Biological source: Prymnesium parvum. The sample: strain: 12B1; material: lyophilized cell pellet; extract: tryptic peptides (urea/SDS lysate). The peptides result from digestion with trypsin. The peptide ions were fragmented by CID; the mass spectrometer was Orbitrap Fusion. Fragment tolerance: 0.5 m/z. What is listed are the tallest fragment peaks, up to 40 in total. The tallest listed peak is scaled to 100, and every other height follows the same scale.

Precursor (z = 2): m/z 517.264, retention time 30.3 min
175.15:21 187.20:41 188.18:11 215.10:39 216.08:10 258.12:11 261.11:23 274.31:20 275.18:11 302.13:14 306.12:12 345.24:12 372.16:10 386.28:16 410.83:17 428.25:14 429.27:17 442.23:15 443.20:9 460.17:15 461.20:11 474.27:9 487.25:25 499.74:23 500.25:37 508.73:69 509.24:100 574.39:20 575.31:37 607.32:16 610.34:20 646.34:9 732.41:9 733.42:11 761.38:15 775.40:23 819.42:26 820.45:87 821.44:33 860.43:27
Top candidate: DVSSATQAVR [99%]
Chemical formula: C41H72N14O17; Matched intensity: 42%; Bonds covered: 6 of 9; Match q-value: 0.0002; Source protein: RRM domain-containing protein (AB1Y20_010850, A0AB34ISK9); Stretches of unproven order: D1-V2, S4-A5, T6-Q7
Interpreted peaks: 509.24 is p-NH3^2; 508.73 is p-H2O^2; 187.20 is a2; 215.10 is b2; 819.42 is y8; 175.15 is y1; 574.39 is y5; 274.31 is y2; 460.17 is b5; 442.23 is b5-H2O; 302.13 is b3; 345.24 is y3; 732.41 is y7